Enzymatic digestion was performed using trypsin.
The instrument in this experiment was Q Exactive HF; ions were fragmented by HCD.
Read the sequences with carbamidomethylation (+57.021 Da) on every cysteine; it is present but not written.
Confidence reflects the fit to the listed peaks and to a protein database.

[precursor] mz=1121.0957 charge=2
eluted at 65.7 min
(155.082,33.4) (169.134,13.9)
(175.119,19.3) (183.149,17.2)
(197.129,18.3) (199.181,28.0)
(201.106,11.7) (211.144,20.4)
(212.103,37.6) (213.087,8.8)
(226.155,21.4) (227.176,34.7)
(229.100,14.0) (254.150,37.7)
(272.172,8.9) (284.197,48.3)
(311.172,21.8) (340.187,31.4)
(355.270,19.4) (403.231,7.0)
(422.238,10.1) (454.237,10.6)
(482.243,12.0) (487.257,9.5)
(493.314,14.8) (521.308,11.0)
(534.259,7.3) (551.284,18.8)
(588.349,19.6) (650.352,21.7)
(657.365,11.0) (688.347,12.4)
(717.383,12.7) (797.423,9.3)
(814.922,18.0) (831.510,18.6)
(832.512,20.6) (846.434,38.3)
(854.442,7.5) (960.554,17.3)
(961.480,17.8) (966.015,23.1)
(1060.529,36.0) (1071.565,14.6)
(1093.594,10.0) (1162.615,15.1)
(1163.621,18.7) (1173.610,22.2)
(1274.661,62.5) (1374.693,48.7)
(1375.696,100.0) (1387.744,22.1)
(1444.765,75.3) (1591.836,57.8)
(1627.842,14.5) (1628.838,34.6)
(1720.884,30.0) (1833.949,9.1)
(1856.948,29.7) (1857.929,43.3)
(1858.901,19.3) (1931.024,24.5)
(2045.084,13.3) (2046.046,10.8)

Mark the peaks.
y1: 175.119
y3: 403.231
y5: 588.349
y6: 717.383
y7: 846.434
y9: 1060.529
y10: 1173.610
y11: 1274.661
y12: 1387.744
y13: 1444.765
y14: 1591.836
y15: 1720.884
y16: 1833.949
y17: 1931.024
y17(2+): 966.015
y19(2+): 1071.565
b2: 197.129
b3: 311.172
b5: 521.308
b6: 650.352
b7: 797.423
b8: 854.442
a2: 169.134
a5: 493.314
PLE internal: 340.187
PNPL internal: 422.238
PLEF internal: 487.257
PNPLE internal: 551.284
PLEFGI internal: 657.365

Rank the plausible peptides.
VPNPLEFGITIVDEEGKVER
Est. probability: 99%
Other candidates: n/a